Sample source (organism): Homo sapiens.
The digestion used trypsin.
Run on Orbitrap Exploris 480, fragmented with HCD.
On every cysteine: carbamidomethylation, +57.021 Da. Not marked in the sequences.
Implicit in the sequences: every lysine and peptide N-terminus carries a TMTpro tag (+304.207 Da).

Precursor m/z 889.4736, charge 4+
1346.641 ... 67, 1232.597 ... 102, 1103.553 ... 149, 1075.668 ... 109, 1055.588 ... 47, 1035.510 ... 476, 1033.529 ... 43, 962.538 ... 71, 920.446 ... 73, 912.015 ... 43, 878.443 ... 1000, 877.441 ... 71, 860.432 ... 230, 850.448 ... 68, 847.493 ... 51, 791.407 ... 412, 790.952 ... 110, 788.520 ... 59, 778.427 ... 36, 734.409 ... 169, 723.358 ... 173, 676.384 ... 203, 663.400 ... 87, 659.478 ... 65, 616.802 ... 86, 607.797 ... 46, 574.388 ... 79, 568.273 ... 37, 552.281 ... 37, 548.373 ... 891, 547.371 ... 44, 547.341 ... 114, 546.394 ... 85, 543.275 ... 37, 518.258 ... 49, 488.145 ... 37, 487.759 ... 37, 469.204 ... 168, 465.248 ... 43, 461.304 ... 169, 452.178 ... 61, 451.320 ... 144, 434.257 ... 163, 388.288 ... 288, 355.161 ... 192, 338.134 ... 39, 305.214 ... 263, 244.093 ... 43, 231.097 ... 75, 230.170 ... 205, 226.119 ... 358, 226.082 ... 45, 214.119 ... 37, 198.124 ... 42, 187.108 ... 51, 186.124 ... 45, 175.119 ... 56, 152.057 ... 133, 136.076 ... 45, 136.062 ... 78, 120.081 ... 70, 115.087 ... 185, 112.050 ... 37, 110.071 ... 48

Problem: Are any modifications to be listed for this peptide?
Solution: No.

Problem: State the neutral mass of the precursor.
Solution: 3553.865 Da, found by subtracting 1.00728 from the m/z and multiplying the difference by 4.

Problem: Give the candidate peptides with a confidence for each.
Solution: ELEDSPQENVSVTEIIKPCDDPK (0.99)

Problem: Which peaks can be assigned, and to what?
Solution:
186.124	NV-CO internal
187.108	VS internal
198.124	PQ-CO internal
214.119	NV internal
226.082	EN-H2O internal
226.119	PQ internal
231.097	TE internal
244.093	EN internal
305.214	cleaved tag
355.161	PQE internal
434.257	b1+
451.320	y1+
469.204	PQEN internal
488.145	PCDD internal
518.258	y6++
546.394	IK internal
547.341	b2+
548.373	y2+
568.273	PQENV internal
659.478	IIK internal
663.400	y3+
676.384	b3+
734.409	y7++
778.427	y4+
788.520	EIIK internal
790.952	y8++
791.407	b4+
847.493	y9++
850.448	a5+
860.432	b5-H2O+
878.443	b5+
912.015	y10++
920.446	y5-H2O+
962.538	y11++
1035.510	y6+
1055.588	y13++
1103.553	b7+
1232.597	b8+
1346.641	b9+

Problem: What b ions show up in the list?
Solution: b1, b2, b3, b4, b5, b7, b8 and b9.

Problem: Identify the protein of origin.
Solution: DnaJ homolog subfamily C member 21 (DNAJC21, Q5F1R6), residues 426 to 448.

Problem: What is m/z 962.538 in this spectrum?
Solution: Assignment for m/z 962.538: y11++, i.e. the last 11 residues (TEIIKPCDDPK), charge 2+.